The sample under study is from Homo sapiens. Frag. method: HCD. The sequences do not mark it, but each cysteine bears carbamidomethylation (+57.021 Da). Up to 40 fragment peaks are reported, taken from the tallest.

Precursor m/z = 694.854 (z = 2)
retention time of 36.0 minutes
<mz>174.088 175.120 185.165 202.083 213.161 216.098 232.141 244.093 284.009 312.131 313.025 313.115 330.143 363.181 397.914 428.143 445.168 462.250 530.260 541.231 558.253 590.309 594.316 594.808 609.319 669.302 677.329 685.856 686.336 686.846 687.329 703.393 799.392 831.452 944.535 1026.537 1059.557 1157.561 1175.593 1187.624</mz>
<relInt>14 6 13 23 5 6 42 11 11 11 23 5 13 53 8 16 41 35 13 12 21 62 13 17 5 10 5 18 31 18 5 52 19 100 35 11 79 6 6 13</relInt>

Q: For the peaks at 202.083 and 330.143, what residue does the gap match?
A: With a residue mass of 128.059, glutamine (Q) matches the gap of 128.060.

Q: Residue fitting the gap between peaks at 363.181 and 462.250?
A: Peak-to-peak difference 99.069; matches valine (V), residue mass 99.068.

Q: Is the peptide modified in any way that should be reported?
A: None.

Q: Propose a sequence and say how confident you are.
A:
1. NSQDIQIQVMGR, 0.99

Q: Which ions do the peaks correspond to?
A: {"y1": 175.120, "y2": 232.141, "y3": 363.181, "y4": 462.250, "y5": 590.309, "y6": 703.393, "y7": 831.452, "y8": 944.535, "y9": 1059.557, "y10": 1187.624, "y10 2+": 594.316, "b2": 202.083, "b3": 330.143, "b4": 445.168, "b5": 558.253, "b7": 799.392, "b10": 1157.561, "b3-H2O": 312.131, "b3-NH3": 313.115, "b4-NH3": 428.143, "b5-NH3": 541.231, "a2": 174.088, "a5": 530.260, "p-NH3 2+": 686.336, "SQ internal": 216.098, "QD internal": 244.093}

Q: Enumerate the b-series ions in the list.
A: b2, b3, b4, b5, b7 and b10.

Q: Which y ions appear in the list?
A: y1, y2, y3, y4, y5, y6, y7, y8, y9 and y10.

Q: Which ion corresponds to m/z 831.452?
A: m/z 831.452 is assigned as y7, that is, the last 7 residues (QIQVMGR), charge 1+.